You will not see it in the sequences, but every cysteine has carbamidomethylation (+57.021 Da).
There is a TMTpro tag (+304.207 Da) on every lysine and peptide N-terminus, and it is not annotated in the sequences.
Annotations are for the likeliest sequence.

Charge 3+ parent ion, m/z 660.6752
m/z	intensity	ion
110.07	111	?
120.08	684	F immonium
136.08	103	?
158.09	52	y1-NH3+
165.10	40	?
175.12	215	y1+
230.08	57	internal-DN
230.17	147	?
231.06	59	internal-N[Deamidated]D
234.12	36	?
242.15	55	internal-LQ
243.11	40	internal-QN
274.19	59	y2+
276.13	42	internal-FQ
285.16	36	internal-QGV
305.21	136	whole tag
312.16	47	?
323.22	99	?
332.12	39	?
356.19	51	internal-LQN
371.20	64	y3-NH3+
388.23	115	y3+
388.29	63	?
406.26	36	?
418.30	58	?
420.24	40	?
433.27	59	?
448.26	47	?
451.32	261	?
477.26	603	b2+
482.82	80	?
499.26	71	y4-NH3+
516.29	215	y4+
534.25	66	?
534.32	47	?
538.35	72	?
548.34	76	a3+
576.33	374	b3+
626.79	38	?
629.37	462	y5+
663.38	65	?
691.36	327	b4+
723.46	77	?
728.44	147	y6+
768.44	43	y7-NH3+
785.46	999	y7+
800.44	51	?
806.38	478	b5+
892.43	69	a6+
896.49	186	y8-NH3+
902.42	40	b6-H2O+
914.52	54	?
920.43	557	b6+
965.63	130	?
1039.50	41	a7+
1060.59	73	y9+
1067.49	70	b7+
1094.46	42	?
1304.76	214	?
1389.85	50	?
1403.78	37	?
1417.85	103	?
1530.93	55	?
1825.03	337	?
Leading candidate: GDVN[Deamidated]DNFQGVLQNVR 99%
Elemental formula: C78[13C]7H135N23[15N]2O29; Calculated monoisotopic mass: 1979.0033 Da; Precursor error: +0.2 ppm; Intensity explained: 71%; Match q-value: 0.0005; Taxon: Mus musculus; Measured neutral mass: 1979.004 Da; Residues the ladder does not order: G1-D2

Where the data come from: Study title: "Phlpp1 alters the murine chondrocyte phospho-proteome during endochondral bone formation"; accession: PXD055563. Sample origin: Mus musculus. Experimental condition: material: chondrocytes; extract: total protein (unenriched); fraction: 07. The peptides result from digestion with trypsin. Note that the instrument was Orbitrap Fusion Lumos.